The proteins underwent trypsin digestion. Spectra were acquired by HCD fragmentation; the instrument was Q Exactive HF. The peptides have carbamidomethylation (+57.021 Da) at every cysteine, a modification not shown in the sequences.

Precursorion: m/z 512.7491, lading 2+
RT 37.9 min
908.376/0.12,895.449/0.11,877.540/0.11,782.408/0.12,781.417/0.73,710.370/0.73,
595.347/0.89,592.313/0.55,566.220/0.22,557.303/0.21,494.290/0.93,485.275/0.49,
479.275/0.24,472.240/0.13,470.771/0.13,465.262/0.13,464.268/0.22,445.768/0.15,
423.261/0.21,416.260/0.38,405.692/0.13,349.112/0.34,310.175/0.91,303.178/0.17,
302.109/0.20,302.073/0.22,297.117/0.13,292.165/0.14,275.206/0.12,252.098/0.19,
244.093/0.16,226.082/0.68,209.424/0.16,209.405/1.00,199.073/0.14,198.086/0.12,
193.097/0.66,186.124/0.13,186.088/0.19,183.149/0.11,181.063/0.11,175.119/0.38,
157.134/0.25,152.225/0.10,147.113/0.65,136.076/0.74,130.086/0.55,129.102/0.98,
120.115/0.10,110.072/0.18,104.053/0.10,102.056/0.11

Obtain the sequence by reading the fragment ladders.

The precursor has m/z 512.7491 and charge 2+, which gives a neutral mass of 1023.484 Da.

y ladder, read from the C-terminal end, beginning with water plus a proton (19.018):
y1 147.113: +128.095 = K
y2 310.175: +163.062 = Y
y3 423.261: +113.086 = L/I
y4 494.290: +71.029 = A
y5 595.347: +101.057 = T
y6 710.370: +115.023 = D
y7 781.417: +71.047 = A
y8 895.449: +114.032 = N
From the last y ion to the intact peptide (MH+): 129.04 = E

Peptide: ENADTALYK | calculated mass: 1023.487 Da. These steps cannot tell L from I.

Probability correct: 0.99
Marked peaks: a1 102.06, y1-H2O 129.10, y1-NH3 130.09, immonium Y 136.08, y1 147.11, internal-NA 186.09, b2-H2O 226.08, b2 244.09, y2-H2O 292.17, b3-H2O 297.12, y2 310.18, y3 423.26, y4 494.29, y5 595.35, y6 710.37, y7 781.42, y8 895.45